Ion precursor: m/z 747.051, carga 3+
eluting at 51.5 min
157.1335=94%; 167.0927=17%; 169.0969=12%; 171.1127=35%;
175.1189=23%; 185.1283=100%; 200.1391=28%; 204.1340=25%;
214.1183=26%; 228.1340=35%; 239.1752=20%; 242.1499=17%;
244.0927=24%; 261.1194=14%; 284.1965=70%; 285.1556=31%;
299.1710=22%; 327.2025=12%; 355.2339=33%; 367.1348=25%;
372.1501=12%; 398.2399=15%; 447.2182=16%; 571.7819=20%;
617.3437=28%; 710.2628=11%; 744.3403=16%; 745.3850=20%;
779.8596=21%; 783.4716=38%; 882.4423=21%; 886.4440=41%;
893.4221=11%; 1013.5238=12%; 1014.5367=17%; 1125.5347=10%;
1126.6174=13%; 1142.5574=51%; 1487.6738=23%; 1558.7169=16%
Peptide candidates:
- ALVAVNLASEEPYHNALNEK[Carbamidomethyl]: 60%
- ALVAVNLASEEPYHNALNE[Carbamidomethyl]K: 10%
The peaks do not settle the modification site.
Precursor neutral mass: 2238.131 Da
Peak labels for the leading candidate: 157.13 = a2; 167.09 = y2(2+); 171.11 = int(VA); 185.13 = b2; 200.14 = int(NL-CO); 204.13 = y1; 214.12 = int(VN); 228.13 = int(NL); 244.09 = int(NE); 284.20 = b3; 285.16 = int(AVN); 299.17 = int(NLA); 327.20 = int(VNL); 355.23 = b4; 398.24 = int(AVNL); 447.22 = y3; 571.78 = y9(2+); 744.34 = y12(2+); 745.39 = y6; 779.86 = y13(2+); 882.44 = y7; 893.42 = y15(2+); 1125.53 = y9-NH3; 1142.56 = y9; 1487.67 = y12; 1558.72 = y13

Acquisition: The biological material was derived from Escherichia coli. Protein digestion was performed with trypsin. Measured on Q Exactive (HCD).